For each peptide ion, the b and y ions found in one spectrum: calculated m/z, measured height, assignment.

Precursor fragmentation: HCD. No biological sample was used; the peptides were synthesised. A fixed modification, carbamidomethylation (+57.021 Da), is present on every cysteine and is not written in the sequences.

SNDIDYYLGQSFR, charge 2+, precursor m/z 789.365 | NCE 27
1148.54: 999 (y9)
317.11: 849 (b3)
594.30: 669 (y5)
870.45: 599 (y7)
707.38: 500 (y6)
1033.51: 450 (y8)
202.08: 210 (b2)
1261.62: 180 (y10)
409.22: 160 (y3)
1376.65: 150 (y11)
545.22: 130 (b5)
430.19: 120 (b4)
537.28: 80 (y4)
175.12: 50 (y1)
322.19: 50 (y2)
984.43: 40 (b8)

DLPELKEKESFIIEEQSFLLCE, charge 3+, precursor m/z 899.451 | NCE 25
308.09: 999 (y2)
1138.59: 291 (b19²⁺)
421.18: 208 (y3)
1082.05: 208 (b18²⁺)
1195.13: 208 (b20²⁺)
148.06: 166 (y1)
825.44: 125 (b7)
1008.51: 125 (b17²⁺)
229.12: 83 (b2)
455.21: 42 (b4)
534.26: 42 (y4)
568.30: 42 (b5)
965.00: 42 (b16²⁺)

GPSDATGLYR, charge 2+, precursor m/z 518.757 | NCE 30
882.43: 999 (y8)
609.34: 799 (y5)
680.37: 609 (y6)
508.29: 539 (y4)
795.40: 509 (y7)
155.08: 400 (b2)
490.25: 280 (y9²⁺)
357.14: 210 (b4)
242.11: 200 (b3)
175.12: 110 (y1)
338.18: 110 (y2)
428.18: 70 (b5)
451.27: 60 (y3)
529.23: 30 (b6)

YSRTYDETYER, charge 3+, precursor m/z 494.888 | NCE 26
467.22: 999 (y3)
660.30: 939 (y10²⁺)
568.27: 909 (y4)
393.67: 380 (b6²⁺)
786.34: 370 (b6)
304.16: 300 (y2)
697.32: 300 (y5)
915.38: 280 (b7)
616.78: 220 (y9²⁺)
671.31: 180 (b5)
284.64: 170 (y4²⁺)
812.34: 160 (y6)
175.12: 150 (y1)
458.20: 150 (b7²⁺)
234.12: 100 (y3²⁺)
508.25: 100 (b4)
508.72: 90 (b8²⁺)
251.10: 60 (b2)
1016.43: 60 (b8)
407.20: 40 (b3)
336.16: 30 (b5²⁺)
254.63: 10 (b4²⁺)
349.16: 10 (y5²⁺)

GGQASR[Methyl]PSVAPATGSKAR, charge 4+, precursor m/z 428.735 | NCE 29
394.22: 999 (y8²⁺)
619.35: 579 (y6)
787.44: 549 (y8)
490.61: 500 (y15³⁺)
518.30: 430 (y5)
690.39: 390 (y7)
115.05: 280 (b2)
466.93: 250 (y14³⁺)
310.18: 210 (y6²⁺)
429.74: 200 (y9²⁺)
243.11: 180 (b3)
461.28: 100 (y4)
259.66: 90 (y5²⁺)
263.15: 80 (y8³⁺)
858.48: 80 (y9)
571.32: 70 (y12²⁺)
345.70: 60 (y7²⁺)
374.25: 50 (y3)
437.92: 50 (y13³⁺)
246.16: 40 (y2)
513.27: 40 (b17³⁺)
175.12: 30 (y1)
314.15: 30 (b4)
286.15: 20 (b6²⁺)
381.22: 20 (y12³⁺)
533.30: 20 (y16³⁺)
231.15: 10 (y4²⁺)
522.79: 10 (y11²⁺)
547.29: 10 (b12²⁺)
656.38: 10 (y13²⁺)
699.89: 10 (y14²⁺)
735.41: 10 (y15²⁺)

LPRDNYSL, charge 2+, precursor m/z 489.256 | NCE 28
759.38: 999 (b6)
219.13: 679 (y2)
846.41: 639 (b7)
132.10: 500 (y1)
864.42: 410 (y7)
596.32: 390 (b5)
423.71: 220 (b7²⁺)
380.19: 110 (b6²⁺)
767.37: 70 (y6)
432.71: 60 (y7²⁺)
298.66: 40 (b5²⁺)
482.27: 40 (b4)
367.25: 20 (b3)
382.20: 20 (y3)
211.14: 10 (b2)

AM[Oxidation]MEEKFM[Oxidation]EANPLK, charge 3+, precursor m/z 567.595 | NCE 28
741.85: 999 (y12²⁺)
219.08: 270 (b2)
676.33: 210 (y11²⁺)
611.81: 140 (y10²⁺)
147.11: 90 (y1)
357.25: 90 (y3)
547.29: 70 (y9²⁺)
965.48: 60 (y8)
671.37: 50 (y6)
542.33: 40 (y5)
815.37: 40 (y13²⁺)
818.41: 40 (y7)
471.29: 30 (y4)
350.12: 20 (b3)
483.24: 20 (y8²⁺)
672.77: 20 (b11²⁺)
260.20: 10 (y2)
409.71: 10 (y7²⁺)
580.23: 10 (b9²⁺)
1222.61: 10 (y10)

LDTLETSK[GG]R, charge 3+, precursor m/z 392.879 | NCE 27
734.38: 999 (y5)
605.34: 869 (y4)
504.29: 410 (y3)
229.12: 320 (b2)
330.17: 280 (b3)
847.46: 200 (y6)
417.26: 120 (y2)
175.12: 110 (y1)
424.24: 90 (y6²⁺)
532.27: 60 (y8²⁺)
303.17: 50 (y4²⁺)
443.25: 40 (b4)
474.76: 30 (y7²⁺)
252.65: 20 (y3²⁺)
367.69: 20 (y5²⁺)
572.29: 20 (b5)

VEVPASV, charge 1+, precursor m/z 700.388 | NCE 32
373.21: 999 (y4)
229.12: 320 (b2)
205.12: 160 (y2)
472.28: 100 (y5)
276.16: 70 (y3)
328.19: 60 (b3)
425.24: 20 (b4)
583.31: 20 (b6)
496.28: 10 (b5)

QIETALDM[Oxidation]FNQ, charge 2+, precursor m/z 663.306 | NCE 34
147.08: 999 (y1)
261.12: 340 (y2)
242.15: 210 (b2)
771.39: 180 (b7)
543.28: 120 (b5)
371.19: 100 (b3)
656.36: 70 (b6)
918.42: 70 (b8)

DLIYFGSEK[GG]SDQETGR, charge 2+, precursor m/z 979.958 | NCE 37
229.12: 999 (b2)
1307.58: 759 (y11)
590.29: 659 (y5)
342.20: 500 (b3)
792.35: 460 (y7)
1454.65: 460 (y12)
1034.49: 280 (y8)
1250.56: 260 (y10)
1617.71: 250 (y13)
333.19: 230 (y3)
1163.53: 180 (y9)
175.12: 150 (y1)
705.32: 140 (y6)
462.23: 120 (y4)
232.14: 90 (y2)
625.78: 70 (y10²⁺)

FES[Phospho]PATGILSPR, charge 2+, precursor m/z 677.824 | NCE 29
743.44: 999 (y7)
911.53: 709 (y9)
642.39: 549 (y6)
359.20: 360 (y3)
444.12: 310 (b3)
472.29: 290 (y4)
277.12: 220 (b2)
814.48: 220 (y8)
272.17: 200 (y2)
456.27: 160 (y9²⁺)
1078.53: 100 (y10)
175.12: 90 (y1)
585.37: 90 (y5)

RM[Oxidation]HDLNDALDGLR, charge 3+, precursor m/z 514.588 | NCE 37
345.22: 999 (y3)
278.62: 919 (b4²⁺)
449.70: 549 (b7²⁺)
460.25: 549 (y4)
573.34: 490 (y5)
644.37: 420 (y6)
556.23: 400 (b4)
175.12: 310 (y1)
759.40: 250 (y7)
873.44: 210 (y8)
392.18: 160 (b6²⁺)
335.16: 120 (b5²⁺)
221.10: 100 (b3²⁺)
669.31: 70 (b5)
485.21: 60 (b8²⁺)
898.38: 40 (b7)
288.20: 30 (y2)
304.14: 30 (b2)
969.42: 20 (b8)
986.53: 20 (y9)
287.17: 10 (y5²⁺)
783.36: 10 (b6)
1101.55: 10 (y10)